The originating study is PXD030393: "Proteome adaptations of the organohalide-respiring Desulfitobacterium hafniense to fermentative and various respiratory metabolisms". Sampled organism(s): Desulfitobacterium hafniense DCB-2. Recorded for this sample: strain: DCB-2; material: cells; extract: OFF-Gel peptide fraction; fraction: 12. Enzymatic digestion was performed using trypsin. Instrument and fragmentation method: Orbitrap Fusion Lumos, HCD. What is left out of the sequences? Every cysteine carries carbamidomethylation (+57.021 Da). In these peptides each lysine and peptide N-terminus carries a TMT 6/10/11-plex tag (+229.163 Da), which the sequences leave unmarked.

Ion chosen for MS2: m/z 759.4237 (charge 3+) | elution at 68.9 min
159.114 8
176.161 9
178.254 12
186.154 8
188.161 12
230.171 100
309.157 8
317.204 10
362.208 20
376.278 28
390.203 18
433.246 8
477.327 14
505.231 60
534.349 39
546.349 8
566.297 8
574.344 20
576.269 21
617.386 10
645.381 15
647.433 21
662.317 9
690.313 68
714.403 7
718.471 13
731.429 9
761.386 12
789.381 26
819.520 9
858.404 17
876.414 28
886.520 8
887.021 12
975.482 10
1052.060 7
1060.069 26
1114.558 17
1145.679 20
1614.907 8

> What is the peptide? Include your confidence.
CDANVSVRPAGTTALGTK, 99%

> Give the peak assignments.
intact tag at 230.171; a(1) at 362.208; y(1) at 376.278; b(1) at 390.203; y(2) at 477.327; b(2) at 505.231; y(3) at 534.349; b(8)++ at 566.297; b(3) at 576.269; y(4) at 647.433; a(4) at 662.317; b(4) at 690.313; y(5) at 718.471; a(5) at 761.386; b(5) at 789.381; y(6) at 819.520; b(6)-H2O at 858.404; b(6) at 876.414; y(16)++ at 886.520; y(16)++ 13C at 887.021; b(7) at 975.482; b(8)-NH3 at 1114.558; y(10) at 1145.679

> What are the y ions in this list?
y1, y2, y3, y4, y5, y6, y10 and y16.

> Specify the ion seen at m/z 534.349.
At m/z 534.349: y(3), corresponding to the last 3 residues (GTK), charge 1+.

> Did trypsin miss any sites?
Count: 0.